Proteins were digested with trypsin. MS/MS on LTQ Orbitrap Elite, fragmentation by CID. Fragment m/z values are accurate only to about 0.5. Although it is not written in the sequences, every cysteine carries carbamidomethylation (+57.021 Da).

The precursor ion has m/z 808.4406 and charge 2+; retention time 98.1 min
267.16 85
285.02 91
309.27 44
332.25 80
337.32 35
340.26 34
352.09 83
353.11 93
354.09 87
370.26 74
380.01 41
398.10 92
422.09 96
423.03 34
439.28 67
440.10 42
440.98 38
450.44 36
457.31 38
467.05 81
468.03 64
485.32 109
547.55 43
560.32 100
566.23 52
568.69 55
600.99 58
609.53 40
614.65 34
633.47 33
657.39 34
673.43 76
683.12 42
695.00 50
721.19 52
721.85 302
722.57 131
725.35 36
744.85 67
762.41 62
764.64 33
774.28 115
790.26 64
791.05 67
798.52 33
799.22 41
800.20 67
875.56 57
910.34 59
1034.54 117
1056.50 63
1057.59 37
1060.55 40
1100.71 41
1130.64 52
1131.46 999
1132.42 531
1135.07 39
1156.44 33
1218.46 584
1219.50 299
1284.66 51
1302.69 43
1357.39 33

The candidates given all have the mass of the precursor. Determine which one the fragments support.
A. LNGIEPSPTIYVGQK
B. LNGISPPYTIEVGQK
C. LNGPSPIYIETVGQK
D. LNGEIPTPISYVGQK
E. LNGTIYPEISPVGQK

B, peptide LNGISPPYTIEVGQK. Count of matched b and y ions: 7 for A, 15 for B, 6 for C, 6 for D and 4 for E.

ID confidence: high, 99%
Matched peaks: b3-H2O = 267.16; b3 = 285.02; y3 = 332.25; a4 = 370.26; b4 = 398.10; a5 = 457.31; b5-H2O = 467.05; b5 = 485.32; y5 = 560.32; y10++ = 566.23; y6 = 673.43; y13++ = 695.00; y7 = 774.28; y9 = 1034.54; b10 = 1056.50; b10 M+1 = 1057.59; y10 = 1131.46; y10 M+1 = 1132.42; y11 = 1218.46; y11 M+1 = 1219.50; b12 = 1284.66